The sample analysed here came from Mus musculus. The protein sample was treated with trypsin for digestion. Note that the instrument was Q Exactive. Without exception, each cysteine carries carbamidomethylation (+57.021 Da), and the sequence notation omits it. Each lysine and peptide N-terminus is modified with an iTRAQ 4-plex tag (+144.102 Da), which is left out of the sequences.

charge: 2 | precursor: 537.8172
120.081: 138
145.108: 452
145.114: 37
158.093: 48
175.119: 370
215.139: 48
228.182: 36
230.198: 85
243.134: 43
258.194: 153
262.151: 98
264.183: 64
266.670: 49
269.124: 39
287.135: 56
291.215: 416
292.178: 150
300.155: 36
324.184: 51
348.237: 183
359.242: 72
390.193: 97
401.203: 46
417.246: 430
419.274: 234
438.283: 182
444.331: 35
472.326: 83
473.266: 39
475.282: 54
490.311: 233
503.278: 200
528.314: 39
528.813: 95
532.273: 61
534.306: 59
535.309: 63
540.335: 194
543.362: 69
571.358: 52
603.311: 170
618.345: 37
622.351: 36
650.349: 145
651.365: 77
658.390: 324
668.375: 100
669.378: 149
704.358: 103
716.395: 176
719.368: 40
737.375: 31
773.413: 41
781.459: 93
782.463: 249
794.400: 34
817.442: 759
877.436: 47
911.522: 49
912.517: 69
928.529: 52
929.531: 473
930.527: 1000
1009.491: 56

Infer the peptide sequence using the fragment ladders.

At charge 2+, a precursor m/z of 537.8172 gives a neutral mass of 1073.620 Da.

y series (read from the C-terminus; start 19.018, water plus a proton):
y1 175.119: +156.101 = R
y3 417.246: +242.127 = possibly E + L/I
y4 532.273: +115.027 = D
y5 603.311: +71.038 = A
y6 716.395: +113.084 = L/I
y7 817.442: +101.047 = T
Taking the last y ion from MH+ leaves 257.19 = L/I with the terminal +144.10

b series, N-terminal residue first, counted from a proton (1.007):
b1 258.194: +257.187 = L/I with the terminal +144.10
b2 359.242: +101.048 = T
b3 472.326: +113.084 = L/I
b4 543.362: +71.036 = A
b5 658.390: +115.028 = D
Remaining mass between the last b ion and MH+ - H2O: 398.23 = a gap that this step does not resolve

That gives LTLAD[242.127]R; these steps do not settle the rest. Any L could be I.

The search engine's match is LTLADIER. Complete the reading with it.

242.127 = IE (calculated 242.127)
Calculated mass 1073.620 Da; observed 1073.620 Da.

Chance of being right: 99%
Fragment ions: 175.119 y(1), 417.246 y(3), 532.273 y(4), 603.311 y(5), 716.395 y(6), 817.442 y(7), 258.194 b(1), 359.242 b(2), 472.326 b(3), 543.362 b(4), 658.390 b(5), 158.093 y(1)-NH3, 287.135 y(2)-NH3, 230.198 a(1), 444.331 a(3), 528.813 parent-H2O++, 300.155 internal LAD, 401.203 internal TLAD, 145.108 cleaved tag